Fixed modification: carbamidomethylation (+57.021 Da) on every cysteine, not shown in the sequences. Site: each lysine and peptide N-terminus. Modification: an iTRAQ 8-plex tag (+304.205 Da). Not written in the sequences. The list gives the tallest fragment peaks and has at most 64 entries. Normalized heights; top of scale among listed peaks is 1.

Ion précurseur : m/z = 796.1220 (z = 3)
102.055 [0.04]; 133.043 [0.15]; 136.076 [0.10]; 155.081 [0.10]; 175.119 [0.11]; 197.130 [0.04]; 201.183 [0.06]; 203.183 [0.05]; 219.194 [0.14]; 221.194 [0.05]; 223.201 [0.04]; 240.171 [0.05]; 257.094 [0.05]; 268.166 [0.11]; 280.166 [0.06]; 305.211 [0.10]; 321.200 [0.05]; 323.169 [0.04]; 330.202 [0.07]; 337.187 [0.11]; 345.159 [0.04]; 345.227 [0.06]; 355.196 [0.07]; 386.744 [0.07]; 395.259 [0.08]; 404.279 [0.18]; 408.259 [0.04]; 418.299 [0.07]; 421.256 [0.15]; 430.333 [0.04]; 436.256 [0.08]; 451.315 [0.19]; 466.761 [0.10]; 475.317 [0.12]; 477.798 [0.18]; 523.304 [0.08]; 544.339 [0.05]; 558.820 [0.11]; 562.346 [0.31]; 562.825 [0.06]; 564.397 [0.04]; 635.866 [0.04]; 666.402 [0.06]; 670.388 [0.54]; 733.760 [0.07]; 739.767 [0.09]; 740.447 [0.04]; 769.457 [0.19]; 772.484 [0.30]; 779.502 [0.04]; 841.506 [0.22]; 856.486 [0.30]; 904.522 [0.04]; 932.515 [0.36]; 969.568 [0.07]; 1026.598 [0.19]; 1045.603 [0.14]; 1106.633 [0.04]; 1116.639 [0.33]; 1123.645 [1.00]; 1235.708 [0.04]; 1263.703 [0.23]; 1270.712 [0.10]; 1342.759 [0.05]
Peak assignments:
  1123.645 y11
  670.388 y6
  932.515 b6
  1116.639 b8
  562.346 b3
  856.486 y8
  772.484 b5
  1263.703 b9
  769.457 y7
  1026.598 y10
  404.279 b1
  133.043 immonium C(cam)
  1045.603 b7
  475.317 b2
  268.166 PGL internal
  175.119 y1
  305.211 cleaved tag
  1270.712 y12
  155.081 PG internal
  355.196 PGLS internal
  969.568 y9
  345.227 y3
  544.339 b3-H2O
  1342.759 b10-H2O
  1106.633 y11-NH3
  1235.708 a9
  197.130 VP internal
  102.055 immonium E
  345.159 CLA internal
  635.866 y12++
  904.522 a6
Peptide: VASPLCLAFPGLSVPVEVAR
Posterior probability: 0.99
Modifications: only the fixed ones
Theoretical neutral mass: 2385.3397 Da
Mass error: +1.9 ppm
Matched intensity: 67%
Backbone bonds with an ion: 15 of 19
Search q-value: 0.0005
Protein: USP domain-containing protein (PTTT1_LOCUS12765, A0A8J9T909)
Location: 763-782
Taxon: Phaeodactylum tricornutum
Neutral mass: 2385.344 Da

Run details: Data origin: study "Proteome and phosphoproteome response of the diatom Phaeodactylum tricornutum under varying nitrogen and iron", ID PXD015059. Organism of origin: Phaeodactylum tricornutum. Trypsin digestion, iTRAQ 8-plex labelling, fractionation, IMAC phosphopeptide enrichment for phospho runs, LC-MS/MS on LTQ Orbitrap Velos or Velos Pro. Sample conditions: material: cells. The enzyme used for digestion was trypsin. Acquisition instrument: LTQ Orbitrap Velos.